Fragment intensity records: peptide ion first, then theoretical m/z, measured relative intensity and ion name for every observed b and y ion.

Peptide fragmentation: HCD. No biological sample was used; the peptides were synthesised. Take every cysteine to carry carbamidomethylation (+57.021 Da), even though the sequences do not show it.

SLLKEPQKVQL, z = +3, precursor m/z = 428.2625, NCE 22
132.102 / 3 <y1>
201.123 / 17 <b2>
260.160 / 1 <y2>
356.721 / 2 <y6²⁺>
485.290 / 12 <y8²⁺>
487.324 / 2 <y4>
541.832 / 100 <y9²⁺>
571.345 / 1 <b5>
576.343 / 3 <b10²⁺>
598.374 / 5 <y10²⁺>
712.435 / 10 <y6>
841.478 / 6 <y7>

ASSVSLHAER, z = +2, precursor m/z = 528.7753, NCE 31
159.076 / 11 <b2>
175.119 / 17 <y1>
246.108 / 8 <b3>
304.162 / 6 <y2>
313.174 / 4 <y5²⁺>
345.177 / 3 <b4>
356.690 / 24 <y6²⁺>
375.199 / 22 <y3>
406.225 / 20 <y7²⁺>
432.209 / 3 <b5>
449.741 / 41 <y8²⁺>
493.257 / 33 <y9²⁺>
512.258 / 54 <y4>
625.342 / 28 <y5>
682.352 / 5 <b7>
712.374 / 100 <y6>
753.389 / 2 <b8>
811.442 / 18 <y7>
882.432 / 5 <b9>
898.474 / 25 <y8>
985.506 / 3 <y9>

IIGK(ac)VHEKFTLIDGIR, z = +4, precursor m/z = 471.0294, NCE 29
175.119 / 12 <y1>
227.175 / 18 <b2>
287.171 / 6 <y5²⁺>
288.203 / 2 <y2>
345.224 / 64 <y3>
460.251 / 100 <y4>
476.605 / 2 <y12³⁺>
531.819 / 4 <y9²⁺>
533.307 / 14 <y13³⁺>
552.314 / 57 <y14³⁺>
573.336 / 76 <y5>
590.009 / 30 <y15³⁺>
596.340 / 3 <y10²⁺>
598.345 / 15 <b10²⁺>
654.887 / 2 <b11²⁺>
664.870 / 23 <y11²⁺>
686.420 / 30 <y6>
714.404 / 18 <y12²⁺>
787.467 / 21 <y7>
799.457 / 5 <y13²⁺>
819.472 / 1 <b7>
827.967 / 35 <y14²⁺>
934.536 / 10 <y8>
1062.631 / 4 <y9>
1195.683 / 1 <b10>

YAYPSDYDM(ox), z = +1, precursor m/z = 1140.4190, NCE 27
166.053 / 3 <y1>
235.108 / 5 <b2>
281.080 / 7 <y2>
398.171 / 5 <b3>
444.144 / 6 <y3>
495.224 / 1 <b4>
559.170 / 4 <y4>
582.256 / 1 <b5>
646.202 / 3 <y5>
697.283 / 7 <b6>
743.255 / 100 <y6>
860.346 / 4 <b7>
906.319 / 28 <y7>
975.373 / 2 <b8>

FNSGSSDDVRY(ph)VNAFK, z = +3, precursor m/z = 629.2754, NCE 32
147.113 / 19 <y1>
240.134 / 3 <y4²⁺>
262.119 / 27 <b2>
294.181 / 22 <y2>
349.151 / 3 <b3>
365.218 / 8 <y3>
479.261 / 6 <y4>
538.768 / 42 <y8²⁺>
596.282 / 11 <y9²⁺>
653.795 / 6 <y10²⁺>
697.311 / 21 <y11²⁺>
740.827 / 27 <y12²⁺>
769.338 / 33 <y13²⁺>
812.854 / 100 <y14²⁺>
869.875 / 27 <y15²⁺>
1076.529 / 5 <y8>